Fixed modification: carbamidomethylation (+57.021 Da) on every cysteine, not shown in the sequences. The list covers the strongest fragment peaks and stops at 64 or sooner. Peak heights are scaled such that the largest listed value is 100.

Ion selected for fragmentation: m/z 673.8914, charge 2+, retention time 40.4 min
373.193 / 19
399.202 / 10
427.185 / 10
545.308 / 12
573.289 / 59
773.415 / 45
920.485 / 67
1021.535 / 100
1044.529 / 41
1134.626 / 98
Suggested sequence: VLLTFVEQLER (high)
Molecular formula: C62H103N15O18
Mass error: +5.7 ppm
Explained intensity: 70%
Cleavages seen: 5 of 10
Neutral mass: 1345.768 Da
Cleavage: one end was not made by the enzyme
What each peak is:
545.308 y4
773.415 y6
920.485 y7
1021.535 y8
1134.626 y9

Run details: Material from Arabidopsis thaliana was analysed. Sample conditions: strain: Col-0; time: 2.5 weeks growth; medium: soil, 16 hour photoperiod. The peptides come from proteins digested with trypsin. Note that the instrument was Q Exactive.